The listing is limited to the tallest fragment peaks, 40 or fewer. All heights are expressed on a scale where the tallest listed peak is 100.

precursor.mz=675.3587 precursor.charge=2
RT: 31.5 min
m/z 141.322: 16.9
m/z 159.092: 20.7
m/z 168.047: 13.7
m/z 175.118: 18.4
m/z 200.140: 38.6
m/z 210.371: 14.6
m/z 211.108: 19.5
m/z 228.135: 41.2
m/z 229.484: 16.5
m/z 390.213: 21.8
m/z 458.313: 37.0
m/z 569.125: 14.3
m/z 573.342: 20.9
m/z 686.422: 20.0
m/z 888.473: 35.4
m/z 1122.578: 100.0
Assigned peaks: 175.118 y_1 +R, 458.313 y_4 +GLL, 573.342 y_5 +N(deam), 686.422 y_6 +I, 888.473 y_8 +SD, 1122.578 y_10 +SF, 228.135 b_2 +VQ, 211.108 b_2-NH3, 200.140 a_2
Likeliest peptide: VQSFSDIN(deam)GLLR - secure, 99%
Chemical formula: C59H96N16O20; Calculated monoisotopic mass: 1348.6987 Da; Mass error: +3.1 ppm; Matched intensity: 74%; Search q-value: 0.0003; Measured neutral mass: 1348.703 Da

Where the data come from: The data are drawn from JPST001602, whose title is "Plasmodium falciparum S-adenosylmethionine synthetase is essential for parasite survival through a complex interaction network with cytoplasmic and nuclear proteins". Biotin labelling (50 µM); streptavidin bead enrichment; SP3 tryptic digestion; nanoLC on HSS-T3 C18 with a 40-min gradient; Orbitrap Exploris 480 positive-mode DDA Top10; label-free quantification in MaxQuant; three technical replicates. Experimental condition: organism: Plasmodium falciparum; strain: NF54; extract: streptavidin pull-down of biotinylated proteins; method: nanoLC-MS/MS Orbitrap Exploris 480 DDA positive mode. Digestion was done with trypsin. Fragmentation = HCD.